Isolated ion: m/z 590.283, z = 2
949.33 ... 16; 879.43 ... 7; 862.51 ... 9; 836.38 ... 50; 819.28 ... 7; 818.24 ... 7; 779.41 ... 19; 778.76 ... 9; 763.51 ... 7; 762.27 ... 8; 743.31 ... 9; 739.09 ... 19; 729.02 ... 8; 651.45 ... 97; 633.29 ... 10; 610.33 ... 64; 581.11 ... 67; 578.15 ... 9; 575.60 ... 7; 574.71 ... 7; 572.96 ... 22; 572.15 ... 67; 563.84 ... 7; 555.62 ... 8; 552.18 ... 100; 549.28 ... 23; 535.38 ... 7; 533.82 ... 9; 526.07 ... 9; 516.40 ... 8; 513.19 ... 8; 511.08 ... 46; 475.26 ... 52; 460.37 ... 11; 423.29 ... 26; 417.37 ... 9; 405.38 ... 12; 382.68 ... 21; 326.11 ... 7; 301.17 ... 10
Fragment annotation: y3 423.29; y4 552.18; y5 651.45; y6 779.41; y7 836.38; y8 949.33; y8^2+ 475.26; y9^2+ 526.07; y4-NH3 535.38; y5-H2O 633.29; y6-NH3 762.27; y7-H2O 818.24; b6-H2O 610.33; prec-H2O^2+ 581.11
Potential peptides:
* ETLGQVEEM[Oxidation]K [99%]
Modifications: oxidation on M9 | Matched intensity: 59% | Bonds covered: 7 of 9 | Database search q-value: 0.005 | Source protein: Serine--tRNA ligase (serS, A0A1F2PEJ6) | Protein positions: 38-47 | Precursor neutral mass: 1178.551 Da | Stretches of unproven order: E8-K10

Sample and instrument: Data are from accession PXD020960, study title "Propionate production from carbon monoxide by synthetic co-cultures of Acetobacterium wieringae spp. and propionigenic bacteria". Organisms in this study: Acetobacterium wieringae and Anaerotignum neopropionicum DSM 3847. Sample details: strain: Acetobacterium wieringae strain JM + Anaerotignum neopropionicum DSM 3847; material: cell pellet; treatment: carbon monoxide with 20 mM acetate; medium: basal medium with 1 mM formate, 0.1 g/L yeast extract, 20 mM acetate, CO/N2/CO2 (50:30:20) headspace; time: day 4; extract: SDS lysate, in-gel trypsin digest; fraction: gel slice 1. The peptides come from proteins digested with trypsin. Acquired on LTQ Orbitrap with CID. Low-resolution MS/MS; allow 0.5 m/z on fragment masses.